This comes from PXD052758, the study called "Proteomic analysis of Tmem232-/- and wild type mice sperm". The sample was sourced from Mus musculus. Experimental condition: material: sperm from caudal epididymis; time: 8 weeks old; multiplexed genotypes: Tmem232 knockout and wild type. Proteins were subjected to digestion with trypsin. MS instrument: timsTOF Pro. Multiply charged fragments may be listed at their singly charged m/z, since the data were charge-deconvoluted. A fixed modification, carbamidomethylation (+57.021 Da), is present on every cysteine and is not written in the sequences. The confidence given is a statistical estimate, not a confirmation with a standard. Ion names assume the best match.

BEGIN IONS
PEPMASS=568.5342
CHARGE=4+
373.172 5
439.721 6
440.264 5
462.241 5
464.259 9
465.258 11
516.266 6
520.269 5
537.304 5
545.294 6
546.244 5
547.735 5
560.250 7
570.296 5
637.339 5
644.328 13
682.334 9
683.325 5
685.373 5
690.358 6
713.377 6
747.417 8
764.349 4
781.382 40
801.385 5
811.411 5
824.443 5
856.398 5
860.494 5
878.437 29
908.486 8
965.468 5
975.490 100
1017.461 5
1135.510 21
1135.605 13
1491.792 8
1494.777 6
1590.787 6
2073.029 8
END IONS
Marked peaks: 439.72 [y7^2+], 516.27 [y4], 644.33 [y5], 682.33 [b6], 764.35 [y6-17], 781.38 [y6], 878.44 [y7], 975.49 [y8]
Potential peptides:
- W(+31.99)HLGVGPEGAFLPPHQGFHR | 35%
- none of these | 65%
Measured neutral mass: 2270.108 Da